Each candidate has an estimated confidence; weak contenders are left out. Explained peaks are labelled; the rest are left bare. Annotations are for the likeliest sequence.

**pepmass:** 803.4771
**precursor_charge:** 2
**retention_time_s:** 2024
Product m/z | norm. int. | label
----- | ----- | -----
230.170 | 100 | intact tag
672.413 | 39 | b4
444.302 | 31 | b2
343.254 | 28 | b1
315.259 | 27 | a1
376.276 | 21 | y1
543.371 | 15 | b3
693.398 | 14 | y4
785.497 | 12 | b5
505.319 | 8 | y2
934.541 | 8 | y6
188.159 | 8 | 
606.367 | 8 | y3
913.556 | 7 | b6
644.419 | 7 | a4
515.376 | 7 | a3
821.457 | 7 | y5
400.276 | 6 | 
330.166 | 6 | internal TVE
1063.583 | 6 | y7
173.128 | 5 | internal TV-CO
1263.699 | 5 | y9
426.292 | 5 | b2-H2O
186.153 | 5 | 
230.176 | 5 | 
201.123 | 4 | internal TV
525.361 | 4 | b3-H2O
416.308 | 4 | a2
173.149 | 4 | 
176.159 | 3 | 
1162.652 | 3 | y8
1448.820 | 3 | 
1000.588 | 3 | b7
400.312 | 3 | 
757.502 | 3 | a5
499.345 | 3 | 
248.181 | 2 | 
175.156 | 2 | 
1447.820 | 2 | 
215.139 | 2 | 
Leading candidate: (tmt)-ITVELQSTEK(tmt) - 99%
Mods: a TMT 6/10/11-plex tag on the N-terminus and a TMT 6/10/11-plex tag on K10 | Precursor error: +0.4 ppm | Share of listed intensity explained: 89% | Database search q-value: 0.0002 | From protein: inositol-1,4-bisphosphate 1-phosphatase (Inpp1, A0ABK0LV86) | Position in protein: 139-148 | Protein's organism: Rattus norvegicus | Order not fixed by the main ion series: none

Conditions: The origin of the sample is Rattus norvegicus. Sample conditions: material: whole brain. The enzyme used for digestion was trypsin. These are HCD spectra acquired on Orbitrap Fusion.